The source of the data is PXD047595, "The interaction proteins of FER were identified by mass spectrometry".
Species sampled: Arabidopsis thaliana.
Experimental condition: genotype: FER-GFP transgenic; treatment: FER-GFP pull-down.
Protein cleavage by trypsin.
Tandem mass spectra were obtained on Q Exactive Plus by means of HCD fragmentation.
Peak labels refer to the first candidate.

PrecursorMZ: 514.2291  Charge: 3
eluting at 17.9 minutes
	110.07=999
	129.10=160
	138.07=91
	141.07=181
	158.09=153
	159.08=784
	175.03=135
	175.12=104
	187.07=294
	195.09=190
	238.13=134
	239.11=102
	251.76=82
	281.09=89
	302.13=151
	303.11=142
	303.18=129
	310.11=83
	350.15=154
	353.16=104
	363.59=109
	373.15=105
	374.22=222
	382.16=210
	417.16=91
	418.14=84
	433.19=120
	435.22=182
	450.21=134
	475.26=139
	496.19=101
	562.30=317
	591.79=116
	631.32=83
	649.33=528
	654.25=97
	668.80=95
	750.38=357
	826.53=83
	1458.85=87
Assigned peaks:
110.07 imm H
159.08 a2
649.33 y7
750.38 y8
562.30 y6
187.07 b2
374.22 y4
195.09 int GH
435.22 y9-H2O(2+)
158.09 y1-NH3
475.26 y5
303.18 y3
591.79 y12(2+)
353.16 int GHGT
175.12 y1
239.11 int TH
496.19 b5
654.25 b7
668.80 y14-H2O(2+)
631.32 y7-H2O
310.11 int DGH
Proposed sequence: DADGHGTHTSSTAAGR
Est. probability: 99%
Chemical formula: C59H93N23O26; Mass error: -0.5 ppm; Protein match: Subtilisin-like protease SBT1.6 (SBT1.6, O49607); Position in protein: 201-216; Taxon: Arabidopsis thaliana; Order taken from the database: D1-A2, D3-G4, G6-T7, A14-G15